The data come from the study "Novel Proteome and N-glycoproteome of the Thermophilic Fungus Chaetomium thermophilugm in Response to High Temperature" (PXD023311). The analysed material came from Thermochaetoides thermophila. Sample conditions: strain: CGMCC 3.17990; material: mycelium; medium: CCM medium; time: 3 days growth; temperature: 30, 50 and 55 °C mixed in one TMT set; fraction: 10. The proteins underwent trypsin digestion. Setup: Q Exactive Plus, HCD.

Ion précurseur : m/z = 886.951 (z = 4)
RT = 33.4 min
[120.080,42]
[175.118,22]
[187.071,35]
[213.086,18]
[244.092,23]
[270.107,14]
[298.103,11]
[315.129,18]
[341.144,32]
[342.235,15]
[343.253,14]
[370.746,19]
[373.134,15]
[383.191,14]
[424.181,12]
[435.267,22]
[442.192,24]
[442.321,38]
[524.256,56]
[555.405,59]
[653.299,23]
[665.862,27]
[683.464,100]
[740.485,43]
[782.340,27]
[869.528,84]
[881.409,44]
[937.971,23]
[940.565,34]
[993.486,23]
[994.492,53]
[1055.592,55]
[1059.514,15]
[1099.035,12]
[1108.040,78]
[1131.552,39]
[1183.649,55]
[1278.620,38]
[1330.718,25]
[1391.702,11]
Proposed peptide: [+229.1629]-IVLQGEADQFPDQTPGDLIFHLVEEPHDR (99%)
PTMs: a TMT 6/10/11-plex tag on the N-terminus | Elemental formula: C156[13C]4H243N40[15N]O50 | Calculated mass: 3543.7837 Da | From protein: Uncharacterized protein (CTHT_0026990, G0S6V3) | Organism: Chaetomium thermophilum | Order not shown by the fragments: D12-Q13, T14-L18, P26-D28
Peaks accounted for:
  120.080 imm(F)
  175.118 y1
  187.071 GE internal
  213.086 PD internal
  244.092 DQ internal
  270.107 PGD internal
  315.129 QGE internal
  341.144 PDQ internal
  343.253 b1
  373.134 GEAD internal
  383.191 PGDL internal
  442.192 PDQT internal
  442.321 b2
  524.256 y4
  555.405 b3
  653.299 y5
  683.464 b4
  740.485 b5
  782.340 y6
  869.528 b6
  881.409 y7
  937.971 y16++
  940.565 b7
  993.486 y17-NH3++
  994.492 y8
  1055.592 b8
  1059.514 y18++
  1099.035 y19-H2O++
  1108.040 y19++
  1131.552 y9
  1183.649 b9
  1278.620 y10
  1330.718 b10
  1391.702 y11